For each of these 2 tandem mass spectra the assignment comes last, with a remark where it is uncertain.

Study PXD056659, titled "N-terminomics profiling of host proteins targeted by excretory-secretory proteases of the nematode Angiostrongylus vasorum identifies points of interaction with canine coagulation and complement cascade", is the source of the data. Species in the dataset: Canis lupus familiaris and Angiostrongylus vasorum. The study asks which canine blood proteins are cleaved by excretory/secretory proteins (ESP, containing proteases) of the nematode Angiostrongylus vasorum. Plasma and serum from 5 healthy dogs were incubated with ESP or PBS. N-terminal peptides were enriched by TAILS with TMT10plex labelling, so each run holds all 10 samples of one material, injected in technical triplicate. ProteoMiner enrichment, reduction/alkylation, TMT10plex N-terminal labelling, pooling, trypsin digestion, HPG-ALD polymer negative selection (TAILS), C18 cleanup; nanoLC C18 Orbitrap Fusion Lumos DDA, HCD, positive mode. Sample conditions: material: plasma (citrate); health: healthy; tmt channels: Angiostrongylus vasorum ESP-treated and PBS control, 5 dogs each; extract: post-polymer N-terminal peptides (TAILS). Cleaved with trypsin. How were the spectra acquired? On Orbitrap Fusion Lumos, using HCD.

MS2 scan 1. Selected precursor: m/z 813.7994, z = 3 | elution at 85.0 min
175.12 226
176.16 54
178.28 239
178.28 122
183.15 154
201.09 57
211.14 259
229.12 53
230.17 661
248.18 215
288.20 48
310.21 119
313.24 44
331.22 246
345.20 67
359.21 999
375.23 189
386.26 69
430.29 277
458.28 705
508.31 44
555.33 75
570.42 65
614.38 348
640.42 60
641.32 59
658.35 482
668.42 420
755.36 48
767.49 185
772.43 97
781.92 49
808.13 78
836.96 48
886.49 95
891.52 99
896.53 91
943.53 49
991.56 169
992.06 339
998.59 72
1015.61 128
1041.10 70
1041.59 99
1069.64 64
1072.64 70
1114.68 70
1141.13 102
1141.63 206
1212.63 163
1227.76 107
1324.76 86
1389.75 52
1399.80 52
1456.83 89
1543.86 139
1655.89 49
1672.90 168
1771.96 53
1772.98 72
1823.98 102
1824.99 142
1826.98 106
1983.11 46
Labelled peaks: 175.12 [y(1)] | 288.20 [y(2)] | 375.23 [y(3)] | 1399.80 [y(11)] | 1456.83 [y(12)] | 1543.86 [y(13)] | 772.43 [y(13)++] | 1672.90 [y(14)] | 836.96 [y(14)++] | 1771.96 [y(15)] | 886.49 [y(15)++] | 991.56 [y(17)++] | 1041.10 [y(18)++] | 359.21 [b(1)] | 458.28 [b(2)] | 555.33 [b(3)] | 668.42 [b(4)] | 767.49 [b(5)] | 896.53 [b(6)] | 331.22 [a(1)] | 430.29 [a(2)] | 640.42 [a(4)] | 183.15 [internal-PL-CO] | 211.14 [internal-PL] | 229.12 [internal-VE] | 310.21 [internal-VPL] | 570.42 [internal-LVK[+229.1629]] | 230.17 [cleaved tag] | 992.06 [y(17)++ M+1] | 1041.59 [y(18)++ M+1] | 1772.98 [y(15) M+1]
Call: [+229.1629]-EVPLVESGEDLVK[+229.1629]PGGSLR
Confidence: 75%
Other candidates: something else (25%)

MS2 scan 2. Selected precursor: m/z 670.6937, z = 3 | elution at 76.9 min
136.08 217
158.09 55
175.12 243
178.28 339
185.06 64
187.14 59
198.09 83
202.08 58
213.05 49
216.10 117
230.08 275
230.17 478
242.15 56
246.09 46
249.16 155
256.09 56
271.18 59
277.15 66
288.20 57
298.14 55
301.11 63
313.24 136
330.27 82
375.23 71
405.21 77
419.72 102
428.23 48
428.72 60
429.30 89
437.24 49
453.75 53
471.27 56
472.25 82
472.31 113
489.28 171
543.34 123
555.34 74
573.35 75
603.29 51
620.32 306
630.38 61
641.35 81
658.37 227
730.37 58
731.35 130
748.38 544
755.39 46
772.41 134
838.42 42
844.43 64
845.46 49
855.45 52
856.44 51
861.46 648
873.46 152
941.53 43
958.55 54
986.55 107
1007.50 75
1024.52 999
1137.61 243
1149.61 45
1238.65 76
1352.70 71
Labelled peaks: 175.12 [y(1)] | 288.20 [y(2)] | 375.23 [y(3)] | 489.28 [y(4)] | 620.32 [y(5)] | 748.38 [y(6)] | 861.46 [y(7)] | 1024.52 [y(8)] | 1137.61 [y(9)] | 1238.65 [y(10)] | 1352.70 [y(11)] | 230.08 [b(2)] | 301.11 [b(3)] | 658.37 [b(4)] | 772.41 [b(5)] | 873.46 [b(6)] | 437.24 [b(6)++] | 986.55 [b(7)] | 1149.61 [b(8)] | 158.09 [y(1)-NH3] | 271.18 [y(2)-NH3] | 471.27 [y(4)-H2O] | 472.25 [y(4)-NH3] | 603.29 [y(5)-NH3] | 730.37 [y(6)-H2O] | 731.35 [y(6)-NH3] | 844.43 [y(7)-NH3] | 1007.50 [y(8)-NH3] | 213.05 [b(2)-NH3] | 641.35 [b(4)-NH3] | 755.39 [b(5)-NH3] | 855.45 [b(6)-H2O] | 428.23 [b(6)-H2O++] | 428.72 [b(6)-NH3++] | 202.08 [a(2)] | 630.38 [a(4)] | 845.46 [a(6)] | 958.55 [a(7)] | 198.09 [internal-NT-H2O] | 216.10 [internal-NT] | 242.15 [internal-LQ] | 246.09 [internal-MN] | 249.16 [internal-LY-CO] | 277.15 [internal-LY] | 405.21 [internal-YLQ] | 429.30 [internal-AK[+229.1629]] | 472.31 [internal-K[+229.1629]N] | 543.34 [internal-NAK[+229.1629]] | 555.34 [internal-K[+229.1629]NT-H2O] | 573.35 [internal-K[+229.1629]NT] | 136.08 [Y immonium] | 230.17 [cleaved tag]
Call: DNAK[+229.1629]NTLYLQMNSLR
Confidence: 99%